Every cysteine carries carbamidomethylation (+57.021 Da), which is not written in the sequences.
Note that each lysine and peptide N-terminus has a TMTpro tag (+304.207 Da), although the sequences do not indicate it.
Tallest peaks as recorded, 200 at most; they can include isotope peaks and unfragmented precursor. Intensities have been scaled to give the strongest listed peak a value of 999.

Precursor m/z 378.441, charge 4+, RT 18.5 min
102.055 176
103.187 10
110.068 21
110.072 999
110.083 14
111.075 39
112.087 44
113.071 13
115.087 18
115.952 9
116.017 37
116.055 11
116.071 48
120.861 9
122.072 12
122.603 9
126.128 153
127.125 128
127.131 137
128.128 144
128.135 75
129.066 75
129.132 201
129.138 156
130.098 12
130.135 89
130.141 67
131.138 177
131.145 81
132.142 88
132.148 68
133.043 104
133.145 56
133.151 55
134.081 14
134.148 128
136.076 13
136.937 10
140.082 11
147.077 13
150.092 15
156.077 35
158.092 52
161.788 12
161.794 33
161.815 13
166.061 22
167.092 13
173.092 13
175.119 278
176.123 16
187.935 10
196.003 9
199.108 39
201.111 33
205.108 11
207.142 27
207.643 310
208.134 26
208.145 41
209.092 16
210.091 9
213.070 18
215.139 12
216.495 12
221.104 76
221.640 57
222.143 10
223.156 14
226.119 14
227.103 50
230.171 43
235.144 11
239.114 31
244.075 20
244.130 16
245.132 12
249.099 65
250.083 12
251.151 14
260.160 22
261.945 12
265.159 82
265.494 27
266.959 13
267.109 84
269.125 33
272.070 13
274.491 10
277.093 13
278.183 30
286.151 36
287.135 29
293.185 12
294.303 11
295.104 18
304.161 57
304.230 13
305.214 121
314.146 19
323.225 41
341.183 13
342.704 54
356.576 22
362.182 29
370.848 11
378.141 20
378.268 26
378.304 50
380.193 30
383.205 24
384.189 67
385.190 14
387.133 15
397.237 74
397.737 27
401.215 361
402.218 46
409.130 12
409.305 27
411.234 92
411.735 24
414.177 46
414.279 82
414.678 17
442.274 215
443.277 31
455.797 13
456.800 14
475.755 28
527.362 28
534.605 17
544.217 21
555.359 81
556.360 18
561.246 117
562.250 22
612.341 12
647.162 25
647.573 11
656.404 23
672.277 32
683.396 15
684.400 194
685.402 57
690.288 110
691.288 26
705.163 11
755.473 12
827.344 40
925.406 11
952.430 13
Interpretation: HLEHECPER - secure, 99%
Molecular formula: C57[13C]7H100N18[15N]2O20S; Matched intensity: 76%; Backbone bonds with an ion: 8 of 8; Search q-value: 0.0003; Source protein: TNF receptor-associated factor 2 (TRAF2, Q12933); Position in protein: 151-159; Order not shown by the fragments: none
Annotated peaks: H immonium (110.072) | y3 (401.215) | y1 (175.119) | b1 (442.274) | reporter (129.132) | b3 (684.400) | reporter (131.138) | E immonium (102.055) | reporter (129.138) | reporter (126.128) | reporter (128.128) | reporter (127.131) | reporter (127.125) | reporter (134.148) | cleaved tag (305.214) | y4 (561.246) | y5 (690.288) | C(cam) immonium (133.043) | b4 2+ (411.234) | reporter (130.135) | reporter (132.142) | int. EH (267.109) | a1 (414.279) | reporter (131.145) | b2 (555.359) | reporter (128.135) | reporter (132.148) | y3-NH3 (384.189) | reporter (130.141) | int. EH-H2O (249.099) | b1 2+ (221.640) | b3 isotope (685.402) | y2 (304.161) | reporter (133.145) | reporter (133.151) | b3 2+ (342.704) | y1-NH3 (158.092) | int. PE (227.103) | y6 2+ (414.177) | y3 isotope (402.218) | R-NH3 immonium (112.087) | y6 (827.344) | int. PE-CO (199.108) | H immonium isotope (111.075) | y2-H2O (286.151) | y3 2+ (201.111) | y5-H2O (672.277) | b1 isotope (443.277) | int. EH-CO (239.114) | b2 2+ (278.183) | int. LEH (380.193) | y2-NH3 (287.135) | int. LEH-H2O (362.182) | a2 (527.362) | b5 2+ (475.755) | y5 isotope (691.288) | y3-H2O (383.205) | b4 2+ isotope (411.735) | a3 (656.404) | y4 isotope (562.250) | y4-NH3 (544.217) | b2 isotope (556.360) | y6 2+ isotope (414.678) | int. PE-H2O (209.092) | y1 isotope (176.123) | int. ECP (387.133) | y3-NH3 isotope (385.190) | b6 3+ (370.848) | b1 2+ isotope (222.143) | b4 3+ (274.491)

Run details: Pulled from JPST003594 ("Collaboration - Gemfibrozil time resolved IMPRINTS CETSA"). Origin (species): Homo sapiens. The sample: strain: PC3; fraction: 18. Proteins were proteolysed with trypsin. Fragment spectra were generated by HCD and measured on Q Exactive.